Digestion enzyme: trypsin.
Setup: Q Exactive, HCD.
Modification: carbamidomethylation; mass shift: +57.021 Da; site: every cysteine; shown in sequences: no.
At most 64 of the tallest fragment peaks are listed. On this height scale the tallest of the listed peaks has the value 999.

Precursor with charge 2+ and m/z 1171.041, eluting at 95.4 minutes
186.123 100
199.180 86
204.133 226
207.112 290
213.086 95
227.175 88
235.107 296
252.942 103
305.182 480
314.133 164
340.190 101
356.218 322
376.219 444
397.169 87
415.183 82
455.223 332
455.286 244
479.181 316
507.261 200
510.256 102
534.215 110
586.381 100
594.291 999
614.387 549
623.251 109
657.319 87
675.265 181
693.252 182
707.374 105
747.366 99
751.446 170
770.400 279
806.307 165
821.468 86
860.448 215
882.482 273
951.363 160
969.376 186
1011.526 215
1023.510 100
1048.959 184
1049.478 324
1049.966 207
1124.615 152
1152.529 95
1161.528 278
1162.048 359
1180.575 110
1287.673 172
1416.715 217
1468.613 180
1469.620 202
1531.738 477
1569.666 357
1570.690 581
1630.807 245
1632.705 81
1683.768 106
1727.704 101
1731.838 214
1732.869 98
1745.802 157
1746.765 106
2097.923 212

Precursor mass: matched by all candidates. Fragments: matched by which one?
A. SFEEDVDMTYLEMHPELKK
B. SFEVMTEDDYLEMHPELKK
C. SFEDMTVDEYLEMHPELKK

Choice C, SFEDMTVDEYLEMHPELKK. Count the b and y ions that match: 8 for A, 8 for B and 13 for C.

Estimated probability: 99%
Fragment annotation:
614.387  y(5)
1531.738  y(12)
479.181  b(4)
235.107  b(2)
207.112  a(2)
882.482  y(7)
1630.807  y(13)
1416.715  y(11)
1011.526  y(8)
1731.838  y(14)
693.252  b(6)-H2O
1287.673  y(10)
751.446  y(6)
1124.615  y(9)
1727.704  b(14)